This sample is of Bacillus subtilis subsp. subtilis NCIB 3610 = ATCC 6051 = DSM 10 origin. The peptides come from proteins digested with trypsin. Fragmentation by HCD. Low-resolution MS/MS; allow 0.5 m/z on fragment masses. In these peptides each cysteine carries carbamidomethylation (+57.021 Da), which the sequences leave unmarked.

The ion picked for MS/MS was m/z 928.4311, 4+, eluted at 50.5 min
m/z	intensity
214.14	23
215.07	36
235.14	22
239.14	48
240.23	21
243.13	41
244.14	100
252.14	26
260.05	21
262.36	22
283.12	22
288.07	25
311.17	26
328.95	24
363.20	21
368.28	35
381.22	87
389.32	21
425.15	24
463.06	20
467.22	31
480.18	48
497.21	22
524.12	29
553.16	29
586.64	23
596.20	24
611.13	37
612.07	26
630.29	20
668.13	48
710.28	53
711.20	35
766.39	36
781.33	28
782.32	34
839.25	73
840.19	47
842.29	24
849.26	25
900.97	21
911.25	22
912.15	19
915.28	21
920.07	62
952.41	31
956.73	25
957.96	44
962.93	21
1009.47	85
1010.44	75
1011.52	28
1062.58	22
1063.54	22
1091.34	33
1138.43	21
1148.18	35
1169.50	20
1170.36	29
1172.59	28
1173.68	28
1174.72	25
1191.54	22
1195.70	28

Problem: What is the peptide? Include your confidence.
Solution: HTWQDITDDGYITNHNPDGLNMYGIEVMVHPK (99%)

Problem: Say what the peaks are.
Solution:
244.14 → y2
381.22 → y3
480.18 → y4
611.13 → y5
710.28 → y6
839.25 → y7
952.41 → y8
1009.47 → y9
1172.59 → y10
239.14 → b2
425.15 → b3
553.16 → b4
668.13 → b5
781.33 → b6
1169.50 → b10
1062.58 → b18(2+)
1091.34 → b19(2+)
363.20 → y3-H2O
1138.43 → b20-H2O(2+)
957.96 → y17(2+) or b25(3+)
840.19 → y7 13C

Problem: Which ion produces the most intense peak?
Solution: m/z 244.14 = y2; the last 2 residues (PK), charge 1+.

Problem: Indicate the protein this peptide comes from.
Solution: Probable hydrolase YhcX (yhcX, P54608), residues 84 to 115.